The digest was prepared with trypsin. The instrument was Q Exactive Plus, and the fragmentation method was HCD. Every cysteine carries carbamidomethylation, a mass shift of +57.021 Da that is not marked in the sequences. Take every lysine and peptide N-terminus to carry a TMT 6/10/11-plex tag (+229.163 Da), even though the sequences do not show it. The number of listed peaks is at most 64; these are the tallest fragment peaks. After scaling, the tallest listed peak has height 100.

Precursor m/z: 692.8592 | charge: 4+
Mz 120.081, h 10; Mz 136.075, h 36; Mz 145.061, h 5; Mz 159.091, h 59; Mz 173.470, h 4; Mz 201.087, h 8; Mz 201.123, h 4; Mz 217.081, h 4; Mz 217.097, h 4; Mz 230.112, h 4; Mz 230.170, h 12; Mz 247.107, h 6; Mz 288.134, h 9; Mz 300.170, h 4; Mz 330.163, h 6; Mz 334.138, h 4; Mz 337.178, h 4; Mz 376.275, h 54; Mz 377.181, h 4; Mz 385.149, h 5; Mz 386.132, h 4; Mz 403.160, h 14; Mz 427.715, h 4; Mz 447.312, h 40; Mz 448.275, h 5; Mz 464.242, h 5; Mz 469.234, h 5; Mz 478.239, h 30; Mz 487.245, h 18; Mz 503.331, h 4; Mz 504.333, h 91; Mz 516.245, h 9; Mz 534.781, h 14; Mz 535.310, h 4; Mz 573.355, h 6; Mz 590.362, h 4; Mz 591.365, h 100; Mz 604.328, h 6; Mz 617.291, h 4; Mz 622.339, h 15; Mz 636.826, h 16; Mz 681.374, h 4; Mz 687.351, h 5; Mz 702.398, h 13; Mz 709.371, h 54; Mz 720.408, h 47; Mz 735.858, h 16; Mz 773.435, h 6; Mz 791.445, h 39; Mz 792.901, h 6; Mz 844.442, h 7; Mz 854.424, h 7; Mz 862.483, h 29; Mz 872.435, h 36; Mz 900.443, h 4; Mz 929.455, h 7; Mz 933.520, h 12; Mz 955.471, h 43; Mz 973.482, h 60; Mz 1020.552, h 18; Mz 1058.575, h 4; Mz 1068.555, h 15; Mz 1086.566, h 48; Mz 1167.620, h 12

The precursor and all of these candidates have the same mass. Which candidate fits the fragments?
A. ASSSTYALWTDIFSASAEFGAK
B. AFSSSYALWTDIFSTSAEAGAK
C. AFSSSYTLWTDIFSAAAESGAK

Option: C; peptide: AFSSSYTLWTDIFSAAAESGAK.

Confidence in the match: 99%
Matched peaks: 376.275 is y1, 447.312 is y2, 504.333 is y3, 591.365 is y4, 720.408 is y5, 791.445 is y6, 862.483 is y7, 933.520 is y8, 1020.552 is y9, 1167.620 is y10, 448.275 is b2, 535.310 is b3, 622.339 is b4, 709.371 is b5, 872.435 is b6, 973.482 is b7, 1086.566 is b8, 573.355 is y4-H2O, 702.398 is y5-H2O, 773.435 is y6-H2O, 604.328 is b4-H2O, 854.424 is b6-H2O, 955.471 is b7-H2O, 1068.555 is b8-H2O, 681.374 is a5, 844.442 is a6, 1058.575 is a8, 145.061 is internal-SG, 201.087 is internal-AE, 217.081 is internal-TD, 230.112 is internal-SAA, 288.134 is internal-WT, 300.170 is internal-LW, 330.163 is internal-TDI, 377.181 is internal-FSAA, 385.149 is internal-WTD-H2O, 403.160 is internal-WTD, 516.245 is internal-LWTD, 120.081 is Imm-F, 136.075 is Imm-Y, 159.091 is Imm-W, 230.170 is intact tag